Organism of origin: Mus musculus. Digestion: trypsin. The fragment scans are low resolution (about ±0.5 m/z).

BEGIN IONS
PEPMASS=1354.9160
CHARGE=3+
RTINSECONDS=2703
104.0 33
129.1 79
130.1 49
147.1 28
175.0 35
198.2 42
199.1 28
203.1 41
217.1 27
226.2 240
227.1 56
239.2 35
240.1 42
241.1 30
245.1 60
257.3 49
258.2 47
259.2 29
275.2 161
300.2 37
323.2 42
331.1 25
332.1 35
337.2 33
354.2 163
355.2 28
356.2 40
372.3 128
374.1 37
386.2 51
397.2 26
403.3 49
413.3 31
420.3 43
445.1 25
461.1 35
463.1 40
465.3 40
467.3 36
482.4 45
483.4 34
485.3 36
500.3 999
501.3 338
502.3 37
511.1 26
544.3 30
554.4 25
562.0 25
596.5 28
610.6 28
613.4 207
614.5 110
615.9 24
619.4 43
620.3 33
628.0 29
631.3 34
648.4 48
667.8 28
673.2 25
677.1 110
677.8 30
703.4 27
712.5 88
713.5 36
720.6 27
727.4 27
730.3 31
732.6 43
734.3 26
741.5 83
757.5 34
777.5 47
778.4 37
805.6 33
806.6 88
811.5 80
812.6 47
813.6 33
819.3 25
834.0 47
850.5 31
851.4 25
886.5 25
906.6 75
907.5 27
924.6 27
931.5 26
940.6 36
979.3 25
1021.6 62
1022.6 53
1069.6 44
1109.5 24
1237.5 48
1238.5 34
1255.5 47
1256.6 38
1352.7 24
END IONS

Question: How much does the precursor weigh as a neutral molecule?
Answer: The calculation (m/z − 1.00728) × 3 returns 4061.726 Da.

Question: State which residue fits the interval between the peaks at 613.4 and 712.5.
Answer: The match is valine (V): gap 99.1, residue mass 99.1.

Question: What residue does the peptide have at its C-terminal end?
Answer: Lysine, written K.

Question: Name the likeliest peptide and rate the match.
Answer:
  MAPPPKEVEEDSEDEEMSEDEDDSSGEEEVVIPQKK - 99%

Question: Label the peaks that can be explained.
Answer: 147.1: y1; 203.1: b2; 257.3: y2-H2O; 275.2: y2; 300.2: b3; 397.2: b4; 403.3: y3; 482.4: y4-H2O; 500.3: y4; 501.3: y4 M+1; 613.4: y5; 614.5: y5 M+1; 712.5: y6; 713.5: y6 M+1; 811.5: y7; 812.6: y7 M+1; 850.5: b8; 940.6: y8; 1069.6: y9